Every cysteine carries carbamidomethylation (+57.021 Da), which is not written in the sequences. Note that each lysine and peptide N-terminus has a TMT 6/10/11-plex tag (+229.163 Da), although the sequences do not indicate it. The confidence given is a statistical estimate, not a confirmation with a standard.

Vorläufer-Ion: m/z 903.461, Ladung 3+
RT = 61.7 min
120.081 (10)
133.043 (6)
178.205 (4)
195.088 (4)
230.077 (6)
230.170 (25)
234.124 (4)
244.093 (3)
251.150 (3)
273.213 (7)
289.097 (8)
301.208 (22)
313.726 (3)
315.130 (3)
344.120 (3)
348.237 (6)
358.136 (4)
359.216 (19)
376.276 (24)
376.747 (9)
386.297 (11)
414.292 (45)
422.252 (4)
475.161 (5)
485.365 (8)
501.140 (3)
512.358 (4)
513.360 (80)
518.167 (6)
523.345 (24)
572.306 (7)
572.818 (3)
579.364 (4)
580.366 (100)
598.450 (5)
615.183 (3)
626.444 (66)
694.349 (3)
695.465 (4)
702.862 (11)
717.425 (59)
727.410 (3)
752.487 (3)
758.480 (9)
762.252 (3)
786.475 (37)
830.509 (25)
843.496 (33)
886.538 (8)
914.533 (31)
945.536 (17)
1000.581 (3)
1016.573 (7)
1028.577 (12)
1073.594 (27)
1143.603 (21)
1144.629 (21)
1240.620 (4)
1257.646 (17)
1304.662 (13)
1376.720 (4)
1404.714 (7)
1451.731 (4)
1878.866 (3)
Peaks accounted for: y1 (376.276) | y2 (523.345) | y3 (580.366) | y4 (717.425) | y4++ (359.216) | y5 (830.509) | y6 (945.536) | y7 (1016.573) | y8 (1073.594) | y9 (1144.629) | y9++ (572.818) | y10 (1304.662) | y11 (1451.731) | b1 (301.208) | b2 (414.292) | b3 (513.360) | b4 (626.444) | b5 (786.475) | b6 (843.496) | b7 (914.533) | b8 (1028.577) | b9 (1143.603) | b10 (1257.646) | b11 (1404.714) | b16 (1878.866) | b10-NH3 (1240.620) | a1 (273.213) | a2 (386.297) | a3 (485.365) | a4 (598.450) | a5 (758.480) | a7 (886.538) | a8 (1000.581) | a11 (1376.720) | int. HG (195.088) | int. ND (230.077) | int. GAD (244.093) | int. IH (251.150) | int. CGA (289.097) | int. AGAD (315.130) | int. NDN (344.120) | int. GAND (358.136) | imm. F (120.081) | imm. C(cam) (133.043) | tag ion (230.170)
Candidates:
* AIVICGANDNFCAGADIHGFK (firm, 99%)
Explained intensity: 91%
Bond coverage: 20 of 20
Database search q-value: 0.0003
Protein match: Peroxisomal bifunctional enzyme (Ehhadh, Q9DBM2)
Protein positions: 47-67
Neutral mass: 2707.361 Da
Stretches of unproven order: none

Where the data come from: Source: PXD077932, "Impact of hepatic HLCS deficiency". Sample organism: Mus musculus. The sample: run type: fraction series; material: liver; genotype: Hlcs floxed; time: 24 h fasted; tmt mix: eGFP-injected control and iCre-injected Hlcs liver knockout; fraction: 8. Proteins were proteolysed with trypsin. The mass spectrometer used was Orbitrap Fusion Lumos, with HCD as the fragmentation method.